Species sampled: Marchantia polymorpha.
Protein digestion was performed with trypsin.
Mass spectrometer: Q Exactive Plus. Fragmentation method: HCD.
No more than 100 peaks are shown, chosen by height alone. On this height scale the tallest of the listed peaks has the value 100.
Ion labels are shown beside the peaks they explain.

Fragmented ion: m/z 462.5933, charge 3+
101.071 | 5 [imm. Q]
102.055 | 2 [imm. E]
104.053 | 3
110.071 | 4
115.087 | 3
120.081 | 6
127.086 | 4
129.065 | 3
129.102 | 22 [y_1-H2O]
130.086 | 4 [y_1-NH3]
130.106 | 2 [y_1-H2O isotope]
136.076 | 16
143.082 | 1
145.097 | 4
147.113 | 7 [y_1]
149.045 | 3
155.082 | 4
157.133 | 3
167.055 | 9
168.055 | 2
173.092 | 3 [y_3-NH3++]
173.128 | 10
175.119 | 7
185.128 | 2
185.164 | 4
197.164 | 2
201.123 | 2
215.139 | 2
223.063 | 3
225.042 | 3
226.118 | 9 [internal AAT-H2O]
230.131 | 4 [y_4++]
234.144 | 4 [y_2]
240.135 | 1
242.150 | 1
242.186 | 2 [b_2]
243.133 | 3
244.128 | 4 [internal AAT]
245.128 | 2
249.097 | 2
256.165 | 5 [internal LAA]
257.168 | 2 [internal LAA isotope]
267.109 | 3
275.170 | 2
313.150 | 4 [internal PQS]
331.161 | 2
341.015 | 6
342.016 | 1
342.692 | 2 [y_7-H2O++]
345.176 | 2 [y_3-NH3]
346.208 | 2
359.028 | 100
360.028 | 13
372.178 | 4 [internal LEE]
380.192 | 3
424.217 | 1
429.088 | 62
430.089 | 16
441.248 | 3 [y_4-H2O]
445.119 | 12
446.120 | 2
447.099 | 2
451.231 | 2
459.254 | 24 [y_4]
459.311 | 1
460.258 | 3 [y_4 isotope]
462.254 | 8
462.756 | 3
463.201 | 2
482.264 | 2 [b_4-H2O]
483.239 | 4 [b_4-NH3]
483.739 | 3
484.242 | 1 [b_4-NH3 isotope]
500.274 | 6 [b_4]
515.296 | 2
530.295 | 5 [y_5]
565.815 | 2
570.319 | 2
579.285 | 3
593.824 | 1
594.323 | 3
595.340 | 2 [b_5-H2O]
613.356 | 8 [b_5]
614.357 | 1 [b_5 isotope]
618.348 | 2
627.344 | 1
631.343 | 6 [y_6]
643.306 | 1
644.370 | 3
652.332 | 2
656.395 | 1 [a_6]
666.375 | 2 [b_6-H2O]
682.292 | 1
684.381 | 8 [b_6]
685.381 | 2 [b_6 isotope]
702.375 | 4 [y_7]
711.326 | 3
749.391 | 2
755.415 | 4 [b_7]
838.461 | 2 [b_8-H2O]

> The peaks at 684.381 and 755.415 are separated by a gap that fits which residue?
Delta = 71.034; match: alanine (A) (residue mass 71.037).

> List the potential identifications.
KLEELAATAPQSK 0.99

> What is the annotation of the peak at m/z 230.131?
The peak at m/z 230.131 belongs to y_4++, i.e. the last 4 residues (PQSK), charge 2+.

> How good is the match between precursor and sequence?
Theoretical m/z 462.5927; mass error +1.4 ppm.